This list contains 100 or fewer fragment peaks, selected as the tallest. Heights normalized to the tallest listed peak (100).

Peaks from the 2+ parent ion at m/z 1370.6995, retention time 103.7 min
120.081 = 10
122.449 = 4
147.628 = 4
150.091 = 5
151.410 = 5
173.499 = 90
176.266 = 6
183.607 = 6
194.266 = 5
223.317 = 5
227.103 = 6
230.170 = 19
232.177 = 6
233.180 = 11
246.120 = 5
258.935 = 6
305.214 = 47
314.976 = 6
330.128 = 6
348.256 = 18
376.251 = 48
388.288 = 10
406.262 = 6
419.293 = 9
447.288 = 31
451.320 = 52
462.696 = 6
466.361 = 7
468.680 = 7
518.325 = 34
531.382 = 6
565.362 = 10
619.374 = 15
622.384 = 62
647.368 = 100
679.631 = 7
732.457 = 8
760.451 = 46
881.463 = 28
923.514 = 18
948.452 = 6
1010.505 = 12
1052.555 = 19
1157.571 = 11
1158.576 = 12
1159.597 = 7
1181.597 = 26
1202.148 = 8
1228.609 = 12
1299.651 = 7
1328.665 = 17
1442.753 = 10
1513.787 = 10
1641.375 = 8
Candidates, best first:
1) [TMTpro]-AAAEIYEEFLAAFEGSDGNK[TMTpro] - confident
Error: -1.6 ppm | Share of listed intensity explained: 69% | Backbone bonds with an ion: 17 of 19 | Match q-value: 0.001 | Organism: Rattus norvegicus | Measured neutral mass: 2739.384 Da
Assignments: 451.320 y1, 565.362 y2, 622.384 y3, 881.463 y6, 1010.505 y7, 1157.571 y8, 1228.609 y9, 1299.651 y10, 376.251 b1, 447.288 b2, 518.325 b3, 647.368 b4, 760.451 b5, 923.514 b6, 1052.555 b7, 1181.597 b8, 1328.665 b9, 348.256 a1, 419.293 a2, 619.374 a4, 732.457 a5, 120.081 imm(F), 305.214 tag ion, 1158.576 y8 M+1

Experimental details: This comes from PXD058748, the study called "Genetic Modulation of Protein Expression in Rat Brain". Sampled organism(s): Rattus norvegicus. Sample details: material: whole brain. The protein sample was treated with trypsin for digestion. Precursors were fragmented using HCD; instrument: Orbitrap Fusion.